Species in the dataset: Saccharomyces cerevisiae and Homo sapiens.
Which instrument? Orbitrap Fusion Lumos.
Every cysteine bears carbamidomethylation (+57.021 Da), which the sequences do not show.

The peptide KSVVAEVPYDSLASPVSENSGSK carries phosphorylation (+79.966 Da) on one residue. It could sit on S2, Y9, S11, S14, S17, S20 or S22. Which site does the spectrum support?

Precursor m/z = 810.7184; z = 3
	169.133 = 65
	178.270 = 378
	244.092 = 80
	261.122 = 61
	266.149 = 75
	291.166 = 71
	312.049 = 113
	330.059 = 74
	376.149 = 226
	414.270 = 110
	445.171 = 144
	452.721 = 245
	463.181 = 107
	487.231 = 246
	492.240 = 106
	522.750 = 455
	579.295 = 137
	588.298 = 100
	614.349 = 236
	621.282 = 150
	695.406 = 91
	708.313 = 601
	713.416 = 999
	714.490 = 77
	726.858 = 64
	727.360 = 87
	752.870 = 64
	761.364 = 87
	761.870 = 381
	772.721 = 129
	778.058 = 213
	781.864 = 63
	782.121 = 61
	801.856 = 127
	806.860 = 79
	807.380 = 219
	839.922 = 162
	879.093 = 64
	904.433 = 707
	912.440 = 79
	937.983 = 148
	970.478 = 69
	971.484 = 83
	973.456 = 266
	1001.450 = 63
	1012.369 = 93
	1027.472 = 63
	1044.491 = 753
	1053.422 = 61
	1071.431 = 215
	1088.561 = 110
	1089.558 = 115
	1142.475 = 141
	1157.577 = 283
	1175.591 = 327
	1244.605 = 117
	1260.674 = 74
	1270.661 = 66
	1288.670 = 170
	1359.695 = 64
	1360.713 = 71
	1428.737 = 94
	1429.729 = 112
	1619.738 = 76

y10 at 1071.431, y11 at 1142.475 and b12 at 1288.670 will fit S14 but will not fit S11. The evidence from y9^2 at 452.721, y7 at 708.313 and y9 at 904.433 fits S14 and not S17. y10 at 1071.431, y11 at 1142.475 and b12 at 1288.670 can be matched with the modification on S14, but not with it on Y9. KSVVAEVPYDSLAS[Phospho]PVSENSGSK, with S14 as the site.

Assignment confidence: 99%
Fragment annotation:
244.09: int EN
261.12: int PY
291.17: y3
376.15: int PYD
414.27: b4
452.72: y9^2
463.18: int PYDS
487.23: y10-H3PO4^2
492.24: y5
522.75: y11-H3PO4^2
579.30: b11-H2O^2
588.30: b11^2
614.35: b6
621.28: y6
695.41: b7-H2O
708.31: y7
713.42: b7
778.06: parent-H3PO4^3
807.38: y8
904.43: y9
1044.49: y11-H3PO4
1053.42: y10-H2O
1071.43: y10
1088.56: b10
1089.56: b10+i
1142.48: y11
1157.58: b11-H2O
1175.59: b11
1244.61: y13-H3PO4
1260.67: a12
1270.66: b12-H2O
1288.67: b12
1428.74: b14-H3PO4
1429.73: b14-H3PO4+i
1619.74: y16-H3PO4